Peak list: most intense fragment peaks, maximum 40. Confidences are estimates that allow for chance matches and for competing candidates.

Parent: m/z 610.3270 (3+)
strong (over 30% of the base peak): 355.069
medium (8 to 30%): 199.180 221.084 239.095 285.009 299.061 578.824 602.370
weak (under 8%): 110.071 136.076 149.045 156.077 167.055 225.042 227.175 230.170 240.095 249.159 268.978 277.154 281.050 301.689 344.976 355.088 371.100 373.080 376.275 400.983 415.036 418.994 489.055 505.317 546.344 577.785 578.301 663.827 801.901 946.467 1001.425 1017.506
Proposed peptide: ILYIATHANDDPEK[TMT6plex]
Confidence in the match: very high, 99%
Chemical formula: C79[13C]4H130N19[15N]O26; Explained intensity: 20%; Backbone bonds with an ion: 8 of 13; Protein's organism: Oceanidesulfovibrio marinus; Measured neutral mass: 1827.959 Da; Stretches of unproven order: Y3-I4, A5-T6, N9-D11
Ion assignments: 110.071 immonium H; 136.076 immonium Y; 199.180 a2; 227.175 b2; 230.170 tag ion; 301.689 y3++; 376.275 y1; 505.317 y2; 577.785 y8++; 602.370 y3; 663.827 y10++; 801.901 y12++; 946.467 y6; 1017.506 y7

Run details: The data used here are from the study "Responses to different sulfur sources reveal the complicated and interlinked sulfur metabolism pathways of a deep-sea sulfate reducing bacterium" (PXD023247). The sample was sourced from Oceanidesulfovibrio marinus. Conditions of this sample: run type: fraction series; strain: CS1; material: cells. Digestion enzyme: trypsin. Spectra were recorded on Q Exactive Plus using HCD fragmentation.